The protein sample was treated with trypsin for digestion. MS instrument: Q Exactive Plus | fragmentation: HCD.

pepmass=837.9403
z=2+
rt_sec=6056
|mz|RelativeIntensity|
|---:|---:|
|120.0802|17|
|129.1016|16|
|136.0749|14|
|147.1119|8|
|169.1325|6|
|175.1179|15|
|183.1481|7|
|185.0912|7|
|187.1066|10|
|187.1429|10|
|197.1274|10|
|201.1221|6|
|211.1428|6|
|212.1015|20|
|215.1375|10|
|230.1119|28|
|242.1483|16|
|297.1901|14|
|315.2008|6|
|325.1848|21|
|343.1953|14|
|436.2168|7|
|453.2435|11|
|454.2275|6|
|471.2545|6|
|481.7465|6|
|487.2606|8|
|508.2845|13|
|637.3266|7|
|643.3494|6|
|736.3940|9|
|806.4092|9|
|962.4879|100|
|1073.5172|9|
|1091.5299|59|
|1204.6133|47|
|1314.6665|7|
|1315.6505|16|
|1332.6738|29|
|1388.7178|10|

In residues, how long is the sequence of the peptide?
Its length is 15 residues.

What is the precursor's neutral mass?
With 1.00728 as the proton mass, (m/z − 1.00728) × 2 = 1673.866 Da.

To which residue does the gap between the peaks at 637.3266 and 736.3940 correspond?
Peak-to-peak difference 99.0674; matches valine (V), residue mass 99.0684.

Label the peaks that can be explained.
[(136.0749, "Imm-Y"), (175.1179, "y1"), (187.1429, "int(TI-CO)"), (197.1274, "int(TI-H2O)"), (212.1015, "b3-H2O"), (215.1375, "int(TI)"), (230.1119, "b3"), (242.1483, "int(IQ)"), (315.2008, "a4"), (325.1848, "b4-H2O"), (343.1953, "b4"), (453.2435, "b5-H2O"), (454.2275, "b5-NH3"), (471.2545, "b5"), (481.7465, "y8²⁺"), (508.2845, "y4"), (637.3266, "y5"), (736.3940, "y6"), (962.4879, "y8"), (1073.5172, "y9-H2O"), (1091.5299, "y9"), (1204.6133, "y10"), (1314.6665, "y11-H2O"), (1315.6505, "y11-NH3"), (1332.6738, "y11")]

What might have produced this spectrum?
GATIQIEPEVEGYLR
P(correct): 99%

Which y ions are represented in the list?
y1, y4, y5, y6, y8, y9, y10 and y11.

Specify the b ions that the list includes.
b3, b4 and b5.